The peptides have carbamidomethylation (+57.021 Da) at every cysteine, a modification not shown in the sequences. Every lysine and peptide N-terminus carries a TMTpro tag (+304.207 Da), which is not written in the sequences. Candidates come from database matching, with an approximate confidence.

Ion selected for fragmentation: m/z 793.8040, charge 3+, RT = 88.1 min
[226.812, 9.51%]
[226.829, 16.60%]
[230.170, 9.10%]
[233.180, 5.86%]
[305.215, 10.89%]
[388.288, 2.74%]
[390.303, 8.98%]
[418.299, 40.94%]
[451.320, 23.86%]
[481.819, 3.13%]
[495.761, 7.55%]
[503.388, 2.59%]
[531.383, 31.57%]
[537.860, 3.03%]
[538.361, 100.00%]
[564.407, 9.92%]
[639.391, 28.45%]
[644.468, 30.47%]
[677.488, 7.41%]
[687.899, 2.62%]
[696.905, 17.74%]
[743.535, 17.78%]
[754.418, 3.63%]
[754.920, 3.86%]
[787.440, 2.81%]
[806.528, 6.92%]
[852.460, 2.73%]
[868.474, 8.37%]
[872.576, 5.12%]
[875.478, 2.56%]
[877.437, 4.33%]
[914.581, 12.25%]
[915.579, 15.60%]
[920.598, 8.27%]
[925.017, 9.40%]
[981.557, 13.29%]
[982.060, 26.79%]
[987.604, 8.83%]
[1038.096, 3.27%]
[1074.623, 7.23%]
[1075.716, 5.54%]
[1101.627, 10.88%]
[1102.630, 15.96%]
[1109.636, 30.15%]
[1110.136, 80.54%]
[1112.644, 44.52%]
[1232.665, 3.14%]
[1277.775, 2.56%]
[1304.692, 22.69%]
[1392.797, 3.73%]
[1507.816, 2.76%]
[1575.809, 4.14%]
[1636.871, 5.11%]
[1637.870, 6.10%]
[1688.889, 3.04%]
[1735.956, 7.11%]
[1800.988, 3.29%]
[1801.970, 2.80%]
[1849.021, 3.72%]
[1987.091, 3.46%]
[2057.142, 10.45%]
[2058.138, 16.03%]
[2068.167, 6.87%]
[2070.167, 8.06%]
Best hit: LLIVEDDSDIRELLK, probability 0.99
Mods: only the fixed ones | Protein's organism: Bdellovibrio bacteriovorus | Measured neutral mass: 2378.390 Da | Order not fixed by the main ion series: S8-D9
Assignments:
intact tag 305.215
a1 390.303
b1 418.299
y1 451.320
y5²⁺ 481.819
a2 503.388
b2 531.383
y6²⁺ 538.361
y2 564.407
y8²⁺ 639.391
b3 644.468
y3 677.488
y9-H2O²⁺ 687.899
y9²⁺ 696.905
b4 743.535
y10²⁺ 754.418
y10²⁺+i 754.920
b11²⁺ 787.440
y4 806.528
y12²⁺ 868.474
b5 872.576
y13²⁺ 925.017
y14²⁺ 981.557
y14²⁺+i 982.060
b6 987.604
y6 1075.716
b7 1102.630
y8 1277.775
b9 1304.692
y9 1392.797
y10 1507.816
y11 1636.871
y11+i 1637.870
y13 1849.021

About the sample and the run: Origin (species): Bdellovibrio bacteriovorus HD100. Sample details: strain: HD100 and K-12 MG1655; material: cell pellet; genotype: wild type; medium: Ca/HEPES buffer. The protein sample was treated with trypsin for digestion. Run on Orbitrap Fusion Lumos.